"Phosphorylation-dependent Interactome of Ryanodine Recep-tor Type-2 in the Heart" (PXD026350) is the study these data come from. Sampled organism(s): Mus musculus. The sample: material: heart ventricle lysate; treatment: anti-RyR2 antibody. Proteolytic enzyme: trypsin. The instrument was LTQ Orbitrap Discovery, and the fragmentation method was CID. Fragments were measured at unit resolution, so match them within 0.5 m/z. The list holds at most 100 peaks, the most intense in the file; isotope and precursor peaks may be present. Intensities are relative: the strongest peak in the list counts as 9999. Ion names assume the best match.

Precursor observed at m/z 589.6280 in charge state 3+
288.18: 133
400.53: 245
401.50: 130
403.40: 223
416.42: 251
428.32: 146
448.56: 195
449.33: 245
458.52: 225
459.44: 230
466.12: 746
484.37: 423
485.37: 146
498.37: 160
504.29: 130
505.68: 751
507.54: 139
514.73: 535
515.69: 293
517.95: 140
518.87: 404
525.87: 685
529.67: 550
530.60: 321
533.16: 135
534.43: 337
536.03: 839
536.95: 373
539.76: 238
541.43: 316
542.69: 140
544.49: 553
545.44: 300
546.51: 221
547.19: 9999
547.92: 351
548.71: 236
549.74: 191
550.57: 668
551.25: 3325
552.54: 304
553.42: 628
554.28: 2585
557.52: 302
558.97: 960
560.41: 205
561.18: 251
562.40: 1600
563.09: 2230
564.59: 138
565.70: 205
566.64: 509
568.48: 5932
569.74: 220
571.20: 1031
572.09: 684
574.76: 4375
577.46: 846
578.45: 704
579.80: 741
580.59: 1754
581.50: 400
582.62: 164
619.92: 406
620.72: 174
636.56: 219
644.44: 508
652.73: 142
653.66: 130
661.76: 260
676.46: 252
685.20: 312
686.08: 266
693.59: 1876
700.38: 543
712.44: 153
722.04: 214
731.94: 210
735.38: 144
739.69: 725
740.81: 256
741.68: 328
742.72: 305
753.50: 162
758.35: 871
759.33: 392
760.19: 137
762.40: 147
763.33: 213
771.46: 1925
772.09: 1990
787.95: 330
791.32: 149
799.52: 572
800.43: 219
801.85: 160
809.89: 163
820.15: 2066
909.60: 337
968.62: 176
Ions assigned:
- y5, 700.38
- y6 +V, 799.52
- y9(2+) +NPL, 562.40
- b7, 758.35
- b7 M+1, 759.33
- y6 M+1, 800.43
Proposed peptides: {"[+57.0215]-SPGVMDNPLVM[+15.9949]HQLR": "35%"}
Neutral mass: 1765.862 Da